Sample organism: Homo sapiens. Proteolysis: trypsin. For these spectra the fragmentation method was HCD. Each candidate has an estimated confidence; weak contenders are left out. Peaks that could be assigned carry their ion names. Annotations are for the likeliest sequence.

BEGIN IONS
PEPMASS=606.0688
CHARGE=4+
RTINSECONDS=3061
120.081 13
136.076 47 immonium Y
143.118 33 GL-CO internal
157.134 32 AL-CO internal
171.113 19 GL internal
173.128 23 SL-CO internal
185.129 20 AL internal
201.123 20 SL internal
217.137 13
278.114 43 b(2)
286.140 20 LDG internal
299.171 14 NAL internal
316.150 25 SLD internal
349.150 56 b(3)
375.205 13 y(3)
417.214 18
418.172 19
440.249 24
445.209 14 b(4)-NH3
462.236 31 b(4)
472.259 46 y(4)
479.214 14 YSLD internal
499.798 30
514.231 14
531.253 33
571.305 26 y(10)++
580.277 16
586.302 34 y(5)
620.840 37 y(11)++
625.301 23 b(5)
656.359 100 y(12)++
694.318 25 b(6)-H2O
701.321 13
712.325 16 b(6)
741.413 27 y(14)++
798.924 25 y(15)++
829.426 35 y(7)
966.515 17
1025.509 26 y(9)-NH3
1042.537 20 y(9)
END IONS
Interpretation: YNALYSLDGLAVVNVKDNPPMK (99%)
Mods: none
Molecular formula: C109H173N27O33S
Calculated mass: 2420.2410 Da
From protein: Exocyst complex component 8 (EXOC8, Q8IYI6)
Organism: Homo sapiens
Neutral mass: 2420.246 Da